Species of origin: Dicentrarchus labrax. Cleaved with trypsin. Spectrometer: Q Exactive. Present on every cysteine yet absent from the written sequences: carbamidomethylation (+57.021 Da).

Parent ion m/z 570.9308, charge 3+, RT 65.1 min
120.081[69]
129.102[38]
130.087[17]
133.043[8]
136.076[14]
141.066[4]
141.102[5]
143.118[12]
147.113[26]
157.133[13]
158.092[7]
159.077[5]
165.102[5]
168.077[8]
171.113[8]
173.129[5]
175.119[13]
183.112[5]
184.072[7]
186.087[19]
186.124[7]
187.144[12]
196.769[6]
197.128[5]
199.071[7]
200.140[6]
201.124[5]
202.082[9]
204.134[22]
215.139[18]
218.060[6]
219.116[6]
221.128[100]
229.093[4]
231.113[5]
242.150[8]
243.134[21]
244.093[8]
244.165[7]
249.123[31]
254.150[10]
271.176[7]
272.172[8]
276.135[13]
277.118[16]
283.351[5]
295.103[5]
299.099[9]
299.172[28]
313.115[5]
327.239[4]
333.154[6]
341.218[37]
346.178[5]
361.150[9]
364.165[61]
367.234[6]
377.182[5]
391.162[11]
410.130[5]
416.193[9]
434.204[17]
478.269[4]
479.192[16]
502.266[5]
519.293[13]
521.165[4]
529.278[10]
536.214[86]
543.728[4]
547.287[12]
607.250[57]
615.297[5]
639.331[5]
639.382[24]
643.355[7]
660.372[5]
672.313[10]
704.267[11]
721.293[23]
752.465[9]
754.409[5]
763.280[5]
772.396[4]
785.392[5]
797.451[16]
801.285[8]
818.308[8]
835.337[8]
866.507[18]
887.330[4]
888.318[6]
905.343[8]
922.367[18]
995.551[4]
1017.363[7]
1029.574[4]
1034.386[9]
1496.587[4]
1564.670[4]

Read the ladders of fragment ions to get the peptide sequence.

At charge 3+, a precursor m/z of 570.9308 gives a neutral mass of 1709.771 Da.

y series, read from the C-terminus, beginning at water plus a proton (19.018):
y1 147.113: +128.095 = K
y2 204.134: +57.021 = G
y3 364.165: +160.031 = C(+57.02)
y4 479.192: +115.027 = D
y5 536.214: +57.022 = G
y6 607.250: +71.036 = A
y7 721.293: +114.043 = N
y8 835.337: +114.044 = N
y9 922.367: +87.030 = S
Mass difference, last y ion to MH+: 788.41 = a gap of unknown composition

b series, read from the N-terminus, starting from a proton (1.007):
b2 249.123: +248.116 = maybe F + T; order not shown
b3 377.182: +128.059 = Q
b4 434.204: +57.022 = G
b5 547.287: +113.083 = L/I
b6 660.372: +113.085 = L/I
b 1564.670: +904.298 = a gap of unknown composition
From the final b ion to the whole peptide (MH+ minus water): 128.10 = K

b 660.372 plus y 922.367 differs from the neutral mass plus two protons by 129.05 = E

These steps get as far as [248.116 Da]QGLLESNNAGDCGK, leaving the gaps open. L is written for L/I.

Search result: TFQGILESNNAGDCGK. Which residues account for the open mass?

248.116 Da is TF, whose residues add up to 248.116.
The peptide's calculated mass is 1709.768 Da.

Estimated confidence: 99%
Labelled peaks: 120.081 F immonium, 129.102 y1-18, 130.087 y1-17, 133.043 C(cam) immonium, 143.118 int GI-28, 147.113 y1, 158.092 int QG-28, 171.113 int GI, 184.072 int SN-18, 186.087 int QG, 186.124 y2-18, 202.082 int SN, 204.134 y2, 215.139 int LE-28, 218.060 int CG, 221.128 a2, 229.093 int NN, 231.113 b2-18, 243.134 int LE, 244.093 int AGD, 249.123 b2, 276.135 int FQ, 299.172 int QGI, 333.154 int FQG, 361.150 y7^2, 364.165 y3, 377.182 b3, 416.193 b4-18, 434.204 b4, 479.192 y4, 519.293 a5, 529.278 b5-18, 536.214 y5, 547.287 b5, 607.250 y6, 660.372 b6, 704.267 y7-17, 721.293 y7, 818.308 y8-17, 835.337 y8, 905.343 y9-17, 922.367 y9, 1034.386 y10-17, 1564.670 b15